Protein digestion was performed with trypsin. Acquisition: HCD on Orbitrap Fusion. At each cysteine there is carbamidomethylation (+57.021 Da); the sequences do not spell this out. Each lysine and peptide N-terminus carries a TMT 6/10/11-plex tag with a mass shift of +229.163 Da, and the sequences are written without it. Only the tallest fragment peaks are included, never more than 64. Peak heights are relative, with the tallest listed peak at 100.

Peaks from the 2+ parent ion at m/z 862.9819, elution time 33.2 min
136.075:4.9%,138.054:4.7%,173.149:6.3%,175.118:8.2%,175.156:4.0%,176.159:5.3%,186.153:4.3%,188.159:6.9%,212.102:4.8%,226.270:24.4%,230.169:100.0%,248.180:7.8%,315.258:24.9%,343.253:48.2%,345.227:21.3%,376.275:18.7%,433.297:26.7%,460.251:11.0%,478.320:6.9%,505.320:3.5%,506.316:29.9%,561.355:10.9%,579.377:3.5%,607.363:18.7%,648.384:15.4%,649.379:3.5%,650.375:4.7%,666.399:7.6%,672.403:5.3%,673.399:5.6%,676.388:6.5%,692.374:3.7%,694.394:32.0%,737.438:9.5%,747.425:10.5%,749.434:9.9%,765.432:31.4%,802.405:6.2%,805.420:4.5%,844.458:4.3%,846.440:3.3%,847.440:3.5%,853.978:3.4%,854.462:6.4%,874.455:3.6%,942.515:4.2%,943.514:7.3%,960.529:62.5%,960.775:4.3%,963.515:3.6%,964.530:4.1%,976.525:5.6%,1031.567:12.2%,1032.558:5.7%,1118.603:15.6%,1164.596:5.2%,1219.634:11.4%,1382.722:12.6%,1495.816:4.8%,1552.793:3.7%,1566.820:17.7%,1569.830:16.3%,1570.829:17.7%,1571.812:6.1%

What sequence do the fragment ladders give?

Since the precursor at m/z 862.9819 has charge 2+, its neutral mass is 1723.949 Da.

y series (read from the C-terminus; start 19.018, water plus a proton):
y1 376.275: +357.257 = K(+229.16)
y2 433.297: +57.022 = G
y3 561.355: +128.058 = Q
y4 648.384: +87.029 = S
y5 749.434: +101.050 = T
y7 960.529: +211.095 = perhaps N + P (order unknown)
y8 1031.567: +71.038 = A
y9 1118.603: +87.036 = S
y10 1219.634: +101.031 = T
Last y -> MH+ (whole peptide): 505.32 = perhaps L/I + Y, after taking off the terminal +229.16 (order unknown)

The b ions, taken from the N-terminus, build up from a proton (1.007):
b1 343.253: +342.246 = L/I with the terminal +229.16
b2 506.316: +163.063 = Y
b3 607.363: +101.047 = T
b4 694.394: +87.031 = S
b5 765.432: +71.038 = A
b7 976.525: +211.093 = perhaps N + P (order unknown)
b9 1164.596: +188.071 = perhaps G + M, or S + T (order unknown)
The whole peptide (MH+ - H2O) lies 542.35 above the last b ion, matching an open gap

These singly charged ions give only part of the sequence: LYTSA<211.093>TSQGK. L stands for leucine or isoleucine, which have the same mass.

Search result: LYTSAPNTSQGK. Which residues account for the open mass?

211.093 Da is PN, whose residues add up to 211.096.
Total: 1723.951 Da calculated, 1723.949 Da from the precursor.

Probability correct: 99%
Ion assignments: y1 at 376.275, y2 at 433.297, y3 at 561.355, y4 at 648.384, y5 at 749.434, y7 at 960.529, y8 at 1031.567, y9 at 1118.603, y10 at 1219.634, y11 at 1382.722, b1 at 343.253, b2 at 506.316, b3 at 607.363, b4 at 694.394, b5 at 765.432, b7 at 976.525, b9 at 1164.596, y6-NH3 at 846.440, y7-H2O at 942.515, y7-NH3 at 943.514, b4-H2O at 676.388, b5-H2O at 747.425, a1 at 315.258, a2 at 478.320, a4 at 666.399, a5 at 737.438, precursor-H2O²⁺ at 853.978, precursor-NH3²⁺ at 854.462, int(PN) at 212.102, Imm-Y at 136.075, intact tag at 230.169, y6-NH3+i at 847.440